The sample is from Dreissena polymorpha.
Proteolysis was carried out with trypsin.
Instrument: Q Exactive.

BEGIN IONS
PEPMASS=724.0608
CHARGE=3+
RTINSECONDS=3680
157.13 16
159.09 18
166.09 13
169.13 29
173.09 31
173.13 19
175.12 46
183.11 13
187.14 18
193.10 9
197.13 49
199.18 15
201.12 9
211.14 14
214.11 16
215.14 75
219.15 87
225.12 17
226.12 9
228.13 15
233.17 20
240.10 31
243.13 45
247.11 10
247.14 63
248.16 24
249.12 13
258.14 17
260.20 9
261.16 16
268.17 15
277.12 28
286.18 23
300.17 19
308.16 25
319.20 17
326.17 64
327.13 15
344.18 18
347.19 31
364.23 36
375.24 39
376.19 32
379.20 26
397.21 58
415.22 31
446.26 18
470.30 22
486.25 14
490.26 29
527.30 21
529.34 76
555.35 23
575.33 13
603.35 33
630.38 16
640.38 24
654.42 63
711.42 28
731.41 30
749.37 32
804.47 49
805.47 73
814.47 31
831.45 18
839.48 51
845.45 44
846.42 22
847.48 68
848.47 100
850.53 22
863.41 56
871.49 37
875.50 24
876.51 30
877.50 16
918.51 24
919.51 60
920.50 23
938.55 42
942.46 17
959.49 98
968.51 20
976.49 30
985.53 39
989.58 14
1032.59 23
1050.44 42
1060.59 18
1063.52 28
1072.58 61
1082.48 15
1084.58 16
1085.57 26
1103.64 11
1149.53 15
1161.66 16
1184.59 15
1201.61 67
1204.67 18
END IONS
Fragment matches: 347.19 (y3); 446.26 (y4); 749.37 (y7); 863.41 (y8); 976.49 (y9); 1063.52 (y10); 555.35 (b5); 654.42 (b6); 850.53 (b8); 711.42 (b13++); 258.14 (y2-H2O); 319.20 (b6-NH3++); 157.13 (a2)
Peptide: ALKLEVPVEQSLNSTDVAEK - 0.90
Modifications: none
Formula: C94H160N24O34
Monoisotopic mass: 2169.1529 Da
Share of listed intensity explained: 12%
Bond coverage: 9 of 19
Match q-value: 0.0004
Protein: ATP citrate synthase (DPMN_063159, A0A9D4CAR3)
Neutral mass: 2169.161 Da
Stretches of unproven order: A1-E5, P7-V8, E9-Q10, S14-D16, A18-K20
Looks chimeric with: LLHYLAQVM(ox)VNGPSTPLATK, charge 3, m/z 723.73; its peaks: 248.16 (y2); 364.23 (b3); 527.30 (b4); 529.34 (y5); 630.38 (y6); 640.38 (b5); 814.47 (y8); 871.49 (y9); 938.55 (b8); 985.53 (y10); 1085.57 (b9)